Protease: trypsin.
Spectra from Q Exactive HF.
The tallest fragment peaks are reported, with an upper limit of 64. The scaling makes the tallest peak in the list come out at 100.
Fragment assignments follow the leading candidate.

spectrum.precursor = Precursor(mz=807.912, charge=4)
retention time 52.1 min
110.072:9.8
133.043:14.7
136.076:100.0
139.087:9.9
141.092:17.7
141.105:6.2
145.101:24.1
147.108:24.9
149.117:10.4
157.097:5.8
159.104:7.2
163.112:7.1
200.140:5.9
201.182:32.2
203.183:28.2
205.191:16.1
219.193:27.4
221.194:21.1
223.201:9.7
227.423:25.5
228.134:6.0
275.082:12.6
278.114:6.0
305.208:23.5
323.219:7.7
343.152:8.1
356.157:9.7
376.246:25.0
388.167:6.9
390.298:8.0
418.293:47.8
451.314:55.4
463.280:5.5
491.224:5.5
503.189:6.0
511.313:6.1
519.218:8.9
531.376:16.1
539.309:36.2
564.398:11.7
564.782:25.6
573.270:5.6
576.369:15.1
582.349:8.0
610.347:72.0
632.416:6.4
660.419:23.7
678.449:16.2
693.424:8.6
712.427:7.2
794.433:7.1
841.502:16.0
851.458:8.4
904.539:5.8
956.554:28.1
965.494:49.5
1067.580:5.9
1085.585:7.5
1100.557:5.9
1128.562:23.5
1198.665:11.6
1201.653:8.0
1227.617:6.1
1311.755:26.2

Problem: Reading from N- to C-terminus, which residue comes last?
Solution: K, lysine.

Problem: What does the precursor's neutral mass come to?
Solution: It is 3227.619 Da, since (m/z − 1.00728) × 4 gives that value.

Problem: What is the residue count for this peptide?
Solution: Length: 24 residues.

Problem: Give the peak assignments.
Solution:
* 133.043 = imm. C(cam)
* 136.076 = imm. Y
* 200.140 = int NI-CO
* 228.134 = int NI
* 275.082 = int C[Carbamidomethyl]GG
* 278.114 = int NY
* 356.157 = int PSGN
* 376.246 = b1
* 451.314 = y1
* 503.189 = int DNIC[Carbamidomethyl]
* 511.313 = a2
* 519.218 = int PSGNY
* 539.309 = b2
* 564.398 = y2
* 582.349 = a3
* 610.347 = b3
* 678.449 = y3
* 794.433 = b5
* 841.502 = y4
* 851.458 = b6
* 965.494 = b7
* 1100.557 = a8
* 1128.562 = b8
* 1201.653 = y7
* 1227.617 = b9

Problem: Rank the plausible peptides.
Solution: [iTRAQ8plex]-AYAPSGNYVAC[Carbamidomethyl]GGLDNIC[Carbamidomethyl]SIYNLK[iTRAQ8plex]
Chance of being right: 99%
Close rivals: none close

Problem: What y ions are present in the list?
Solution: y1, y2, y3, y4 and y7.

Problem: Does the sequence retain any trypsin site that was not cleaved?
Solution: Count: 0.